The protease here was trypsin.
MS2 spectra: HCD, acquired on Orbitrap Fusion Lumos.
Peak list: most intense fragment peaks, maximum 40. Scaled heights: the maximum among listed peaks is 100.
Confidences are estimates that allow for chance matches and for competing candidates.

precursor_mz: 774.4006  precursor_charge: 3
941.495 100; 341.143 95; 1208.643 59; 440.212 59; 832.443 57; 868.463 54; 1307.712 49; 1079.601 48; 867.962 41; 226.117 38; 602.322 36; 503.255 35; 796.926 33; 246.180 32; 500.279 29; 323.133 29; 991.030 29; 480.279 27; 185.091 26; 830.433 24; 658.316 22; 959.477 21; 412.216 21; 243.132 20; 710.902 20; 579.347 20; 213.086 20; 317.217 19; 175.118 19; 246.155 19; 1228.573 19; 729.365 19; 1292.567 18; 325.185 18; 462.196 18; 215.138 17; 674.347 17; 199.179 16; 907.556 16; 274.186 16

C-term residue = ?
Residue: lysine (K).

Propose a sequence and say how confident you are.
* DPQVFAAGDIVEGDKTVVYAVK (confidence 99%)

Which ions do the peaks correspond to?
941.495 -> y18(2+), 341.143 -> b3, 1208.643 -> y11, 440.212 -> b4, 832.443 -> y16(2+), 868.463 -> y17(2+) M+1, 1307.712 -> y12, 1079.601 -> y10, 867.962 -> y17(2+), 226.117 -> int(PQ), 796.926 -> y15(2+), 246.180 -> y2, 323.133 -> b3-H2O, 991.030 -> y19(2+), 480.279 -> y4, 185.091 -> a2, 658.316 -> b6, 412.216 -> a4, 710.902 -> y13(2+), 579.347 -> y5, 213.086 -> b2, 317.217 -> y3, 325.185 -> int(PQV), 907.556 -> y8

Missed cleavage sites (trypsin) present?
1 missed, following K15.

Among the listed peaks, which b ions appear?
b2, b3, b4 and b6.

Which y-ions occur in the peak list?
y2, y3, y4, y5, y8, y10, y11, y12, y13, y15, y16, y17, y18 and y19.

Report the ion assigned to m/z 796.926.
That peak, m/z 796.926, is y15(2+): the last 15 residues (GDIVEGDKTVVYAVK), charge 2+.